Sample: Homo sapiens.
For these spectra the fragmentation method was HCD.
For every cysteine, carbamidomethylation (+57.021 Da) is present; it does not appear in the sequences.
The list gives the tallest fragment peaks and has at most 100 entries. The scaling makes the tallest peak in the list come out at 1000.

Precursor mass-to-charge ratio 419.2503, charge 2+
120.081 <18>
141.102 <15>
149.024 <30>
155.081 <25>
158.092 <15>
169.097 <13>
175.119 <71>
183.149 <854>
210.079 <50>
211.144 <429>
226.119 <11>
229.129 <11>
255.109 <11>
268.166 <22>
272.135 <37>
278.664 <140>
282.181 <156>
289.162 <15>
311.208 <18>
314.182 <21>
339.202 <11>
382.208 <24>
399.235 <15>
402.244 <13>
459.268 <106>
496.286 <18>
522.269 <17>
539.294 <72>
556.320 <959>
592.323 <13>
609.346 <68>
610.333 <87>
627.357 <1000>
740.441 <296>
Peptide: PIAPGINR
Match confidence: 99%
PTMs: none
Elemental formula: C37H64N12O10
Bond coverage: 7 of 7
Order taken from the database: none
Assignments: int. AP-CO 141.102 | int. PG 155.081 | y1-NH3 158.092 | int. AP 169.097 | y1 175.119 | a2 183.149 | b2 211.144 | int. APG 226.119 | int. PGI 268.166 | y2-NH3 272.135 | y5^2+ 278.664 | b3 282.181 | y2 289.162 | y6^2+ 314.182 | int. IAPG 339.202 | int. PGIN 382.208 | y3 402.244 | y4 459.268 | y5-NH3 539.294 | y5 556.320 | y6-NH3 610.333 | y6 627.357 | y7 740.441